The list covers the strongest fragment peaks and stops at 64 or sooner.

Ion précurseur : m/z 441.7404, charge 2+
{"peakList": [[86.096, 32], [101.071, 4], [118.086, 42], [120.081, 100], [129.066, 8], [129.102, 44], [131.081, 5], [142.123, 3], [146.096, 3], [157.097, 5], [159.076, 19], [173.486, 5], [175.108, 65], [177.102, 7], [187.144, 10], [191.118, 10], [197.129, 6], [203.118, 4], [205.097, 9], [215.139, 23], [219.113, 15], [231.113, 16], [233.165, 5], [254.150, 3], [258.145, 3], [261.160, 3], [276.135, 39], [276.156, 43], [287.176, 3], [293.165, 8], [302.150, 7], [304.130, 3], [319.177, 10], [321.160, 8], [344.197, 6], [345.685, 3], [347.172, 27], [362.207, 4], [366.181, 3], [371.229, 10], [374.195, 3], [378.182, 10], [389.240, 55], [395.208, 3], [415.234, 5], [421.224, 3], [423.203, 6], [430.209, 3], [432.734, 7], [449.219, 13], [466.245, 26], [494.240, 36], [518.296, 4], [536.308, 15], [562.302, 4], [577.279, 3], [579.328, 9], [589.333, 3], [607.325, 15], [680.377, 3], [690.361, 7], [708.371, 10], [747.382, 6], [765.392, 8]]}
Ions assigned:
118.086: y1 +V
175.108: y2 +G
276.156: y3 +T
389.240: y4 +L
536.308: y5 +F
129.066: b2 +AG
276.135: b3 +F
347.172: b4 +A
494.240: b5 +F
607.325: b6 +L
708.371: b7 +T
765.392: b8 +G
157.097: y2-H2O
258.145: y3-H2O
371.229: y4-H2O
518.296: y5-H2O
589.333: y6-H2O
690.361: b7-H2O
747.382: b8-H2O
101.071: a2
319.177: a4
466.245: a5
579.328: a6
680.377: a7
432.734: precursor-H2O++
131.081: internal TG-CO
159.076: internal TG
177.102: internal GF-CO
187.144: internal LT-CO
191.118: internal FA-CO
197.129: internal LT-H2O
205.097: internal GF
215.139: internal LT
219.113: internal FA
233.165: internal FL-CO
261.160: internal FL
344.197: internal FLT-H2O
362.207: internal FLT
366.181: internal FAF
423.203: internal GFAF
86.096: imm(L/I)
120.081: imm(F)
Candidate sequences: {"AGFAFLTGV": "near certain"}
Formula: C43H63N9O11
Calculated monoisotopic mass: 881.4647 Da
Explained intensity: 82%
Bonds covered: 7 of 8
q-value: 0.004
Protein match: Bax inhibitor 1 (TMBIM6, P55061)
Organism: Homo sapiens
Precursor neutral mass: 881.466 Da

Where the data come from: In terms of species, the sample is from Homo sapiens. Recorded for this sample: run type: fraction series; strain: SK-N-MC expressing HLA-A*02:01; material: cells; health: Ewing sarcoma; treatment: interferon gamma; dose: 100 IU/mL; time: 24 h; extract: HLA class I peptides (bb7.2 immunoprecipitation); fraction: 5. Take into account that no protease digestion was applied to these peptides. MS/MS on Orbitrap Fusion, fragmentation by HCD.